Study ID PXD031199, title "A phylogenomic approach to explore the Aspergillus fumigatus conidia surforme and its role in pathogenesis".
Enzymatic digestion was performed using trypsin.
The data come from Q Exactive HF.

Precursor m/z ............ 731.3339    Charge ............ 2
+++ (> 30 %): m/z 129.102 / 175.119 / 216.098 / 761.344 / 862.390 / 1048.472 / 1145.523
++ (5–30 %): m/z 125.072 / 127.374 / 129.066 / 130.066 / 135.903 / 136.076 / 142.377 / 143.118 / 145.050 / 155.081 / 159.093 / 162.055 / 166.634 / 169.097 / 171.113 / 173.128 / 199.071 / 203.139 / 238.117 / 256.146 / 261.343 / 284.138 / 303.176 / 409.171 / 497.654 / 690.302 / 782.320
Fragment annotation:
m/z 862.390: y7
m/z 1145.523: y9
m/z 216.098: b2
m/z 1048.472: y8
m/z 761.344: y6
m/z 175.119: y1
m/z 303.176: y2
m/z 284.138: int PW
m/z 690.302: y5
m/z 199.071: b2-NH3
m/z 256.146: int PW-CO
m/z 159.093: imm. W
ID: TNTPWTAEEEQR - 0.99
Theoretical neutral mass: 1460.6532 Da
Bond coverage: 8 of 11
Measured neutral mass: 1460.653 Da
Residues whose order the peaks leave open: T1-N2